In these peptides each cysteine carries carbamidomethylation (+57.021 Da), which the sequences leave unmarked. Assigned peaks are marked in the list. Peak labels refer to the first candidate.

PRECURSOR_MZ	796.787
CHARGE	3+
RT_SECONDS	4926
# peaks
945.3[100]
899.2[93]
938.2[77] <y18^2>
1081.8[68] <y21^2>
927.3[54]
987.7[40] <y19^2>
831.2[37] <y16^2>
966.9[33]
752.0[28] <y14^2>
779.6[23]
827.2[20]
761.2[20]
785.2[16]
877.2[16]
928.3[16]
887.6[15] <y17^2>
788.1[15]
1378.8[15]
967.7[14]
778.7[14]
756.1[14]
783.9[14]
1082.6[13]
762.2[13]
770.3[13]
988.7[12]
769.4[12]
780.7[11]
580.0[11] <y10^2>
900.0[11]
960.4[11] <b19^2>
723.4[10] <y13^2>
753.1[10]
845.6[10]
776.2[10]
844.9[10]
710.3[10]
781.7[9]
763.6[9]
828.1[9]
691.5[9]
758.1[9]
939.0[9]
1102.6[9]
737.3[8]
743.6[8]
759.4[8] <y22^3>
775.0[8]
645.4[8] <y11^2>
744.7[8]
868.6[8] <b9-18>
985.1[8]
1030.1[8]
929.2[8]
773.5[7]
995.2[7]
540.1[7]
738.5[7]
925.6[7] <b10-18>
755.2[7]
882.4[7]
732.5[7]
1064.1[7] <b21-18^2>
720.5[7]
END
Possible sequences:
#1 LLGMVTIASGGVMPNIHNLLLPK (0.90)
PTMs: none; Matched intensity: 30%; Cleavages seen: 11 of 22; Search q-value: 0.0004; Neutral mass: 2387.339 Da; Order not shown by the fragments: G3-M4, A8-S9, G11-V12, P14-L19, L20-K23

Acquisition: The enzyme used for digestion was trypsin. The spectra were recorded with CID fragmentation. Fragment masses are of low resolution, good to about 0.5 m/z.